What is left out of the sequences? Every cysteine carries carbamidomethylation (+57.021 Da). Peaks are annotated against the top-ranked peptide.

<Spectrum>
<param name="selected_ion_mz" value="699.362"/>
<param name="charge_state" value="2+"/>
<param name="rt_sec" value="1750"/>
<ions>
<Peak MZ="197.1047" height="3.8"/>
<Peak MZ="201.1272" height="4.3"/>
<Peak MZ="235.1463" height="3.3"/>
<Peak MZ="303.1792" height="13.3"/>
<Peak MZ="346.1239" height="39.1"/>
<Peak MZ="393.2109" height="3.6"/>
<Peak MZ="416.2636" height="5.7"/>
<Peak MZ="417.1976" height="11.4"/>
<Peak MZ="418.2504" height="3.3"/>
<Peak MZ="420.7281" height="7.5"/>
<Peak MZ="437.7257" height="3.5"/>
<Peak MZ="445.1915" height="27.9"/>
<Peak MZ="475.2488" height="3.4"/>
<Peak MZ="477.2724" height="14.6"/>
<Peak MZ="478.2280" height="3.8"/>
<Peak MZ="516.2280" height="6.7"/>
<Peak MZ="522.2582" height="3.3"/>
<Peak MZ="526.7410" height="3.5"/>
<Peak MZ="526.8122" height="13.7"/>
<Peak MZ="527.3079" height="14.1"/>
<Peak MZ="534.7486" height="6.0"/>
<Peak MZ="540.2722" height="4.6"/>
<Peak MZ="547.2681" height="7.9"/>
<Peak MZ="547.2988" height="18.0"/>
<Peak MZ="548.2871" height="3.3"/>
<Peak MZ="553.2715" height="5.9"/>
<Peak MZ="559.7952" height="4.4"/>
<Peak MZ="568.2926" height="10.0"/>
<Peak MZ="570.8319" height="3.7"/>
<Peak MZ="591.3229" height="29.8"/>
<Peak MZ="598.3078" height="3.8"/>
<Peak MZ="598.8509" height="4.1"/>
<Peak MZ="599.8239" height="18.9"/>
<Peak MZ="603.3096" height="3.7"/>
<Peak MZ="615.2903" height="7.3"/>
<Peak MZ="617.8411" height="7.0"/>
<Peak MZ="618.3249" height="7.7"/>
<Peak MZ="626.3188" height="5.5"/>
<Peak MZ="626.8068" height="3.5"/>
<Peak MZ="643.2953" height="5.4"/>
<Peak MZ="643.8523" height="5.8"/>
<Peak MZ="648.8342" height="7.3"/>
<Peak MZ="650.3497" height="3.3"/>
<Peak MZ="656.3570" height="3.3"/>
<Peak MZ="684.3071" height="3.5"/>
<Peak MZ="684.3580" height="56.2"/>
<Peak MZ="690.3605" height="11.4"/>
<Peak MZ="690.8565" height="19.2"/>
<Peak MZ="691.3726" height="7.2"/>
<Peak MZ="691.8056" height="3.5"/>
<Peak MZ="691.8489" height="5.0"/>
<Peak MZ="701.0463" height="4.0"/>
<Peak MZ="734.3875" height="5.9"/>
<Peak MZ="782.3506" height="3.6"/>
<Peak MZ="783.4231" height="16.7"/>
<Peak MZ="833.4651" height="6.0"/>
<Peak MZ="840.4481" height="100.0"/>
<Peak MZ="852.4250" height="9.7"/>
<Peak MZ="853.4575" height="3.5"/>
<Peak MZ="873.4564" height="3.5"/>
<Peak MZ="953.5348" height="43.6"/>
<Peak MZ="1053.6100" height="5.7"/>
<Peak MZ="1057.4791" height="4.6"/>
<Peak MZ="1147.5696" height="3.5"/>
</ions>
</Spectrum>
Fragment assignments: 840.4481 y8+, 684.3580 y6+, 953.5348 y9+, 346.1239 b3+, 591.3229 y11++, 445.1915 b4+, 690.8565 precursor-NH3++, 547.2988 y5+, 783.4231 y7+, 477.2724 y9++, 526.8122 y10++, 303.1792 y3+, 417.1976 a4+, 690.3605 precursor-H2O++, 420.7281 y8++, 615.2903 b6+, 648.8342 y12++, 416.2636 y4+, 540.2722 b5-H2O+, 603.3096 b12-H2O++, 548.2871 b10++
Possible peptides:
  TDEVLGVHMIGAR, 0.99
Mods: none
Molecular formula: C59H100N18O19S
Bonds covered: 10 of 12
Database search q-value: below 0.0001
Residues the ladder does not order: G11-R13

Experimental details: Material from Flavobacterium sp. F52 was analysed. Peptides were generated by digestion with trypsin. What were the spectra measured on? Orbitrap Fusion.